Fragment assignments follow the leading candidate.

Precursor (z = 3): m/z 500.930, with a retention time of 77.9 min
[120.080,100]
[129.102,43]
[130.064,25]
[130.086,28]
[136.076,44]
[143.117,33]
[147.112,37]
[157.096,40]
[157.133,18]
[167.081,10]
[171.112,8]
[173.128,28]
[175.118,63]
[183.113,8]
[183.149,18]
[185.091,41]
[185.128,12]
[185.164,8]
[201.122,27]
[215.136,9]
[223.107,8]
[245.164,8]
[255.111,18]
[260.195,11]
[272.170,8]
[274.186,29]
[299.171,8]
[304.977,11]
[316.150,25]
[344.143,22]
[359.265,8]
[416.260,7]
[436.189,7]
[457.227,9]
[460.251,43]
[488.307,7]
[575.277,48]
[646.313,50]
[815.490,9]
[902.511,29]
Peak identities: y1 +R = 175.118 | y2 +V = 274.186 | y4 +GE = 460.251 | y5 +N(+0.98) = 575.277 | y6 +A = 646.313 | b2 +GL = 171.112 | b3 +Q = 299.171 | a2 = 143.117
Top candidate: GLQAVMAALAN(+0.98)GEVR
Estimated probability: 0.99
Not ruled out: none
Elemental formula: C63H109N19O21S
Protein's organism: Mus musculus
Order not fixed by the main ion series: G1-L2, A4-L9, G12-E13

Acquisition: The sample was prepared from Mus musculus. Conditions of this sample: material: male germ cells; fraction: fraction 3. The proteins underwent trypsin digestion. Fragment spectra were generated by HCD and measured on Q Exactive HF.